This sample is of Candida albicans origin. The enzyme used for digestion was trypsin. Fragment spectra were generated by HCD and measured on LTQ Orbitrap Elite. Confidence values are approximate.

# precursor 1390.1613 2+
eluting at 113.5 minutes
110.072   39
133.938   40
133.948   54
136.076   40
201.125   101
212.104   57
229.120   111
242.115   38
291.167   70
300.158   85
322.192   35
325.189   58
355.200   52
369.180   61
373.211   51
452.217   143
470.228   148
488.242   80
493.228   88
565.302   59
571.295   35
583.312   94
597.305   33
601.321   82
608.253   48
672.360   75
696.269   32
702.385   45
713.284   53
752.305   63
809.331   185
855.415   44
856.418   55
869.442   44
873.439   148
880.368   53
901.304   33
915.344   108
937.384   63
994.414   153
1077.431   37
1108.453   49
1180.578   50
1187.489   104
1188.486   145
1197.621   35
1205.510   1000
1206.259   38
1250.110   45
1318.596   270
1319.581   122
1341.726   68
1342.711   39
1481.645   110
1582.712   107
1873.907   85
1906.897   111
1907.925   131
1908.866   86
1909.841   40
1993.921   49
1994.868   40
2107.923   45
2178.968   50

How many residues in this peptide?
29 residues.

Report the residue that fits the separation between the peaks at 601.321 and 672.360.
A gap of 71.039 fits alanine (A), residue mass 71.037.

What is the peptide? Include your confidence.
DIASTLANSPNITYLPNGGAGGSDSDGSK (confidence 0.99)

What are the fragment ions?
immonium Y: 136.076
a2+: 201.125
int. PN: 212.104
b2+: 229.120
y3+: 291.167
b3+: 300.158
int. PNI: 325.189
b4-H2O+: 369.180
int. IAST: 373.211
b5-H2O+: 470.228
b5+: 488.242
y5+: 493.228
b6-H2O+: 583.312
b6+: 601.321
y6+: 608.253
b7+: 672.360
int. PNITYL: 702.385
y8+: 752.305
y9+: 809.331
b9-H2O+: 855.415
b9-NH3+: 856.418
b9+: 873.439
y10+: 880.368
y11+: 937.384
y12+: 994.414
y13+: 1108.453
b12-NH3+: 1180.578
y14-H2O+: 1187.489
y14-NH3+: 1188.486
b12+: 1197.621
y14+: 1205.510
y15+: 1318.596
y16+: 1481.645
y17+: 1582.712
y20+: 1906.897
y21+: 1993.921
y23+: 2178.968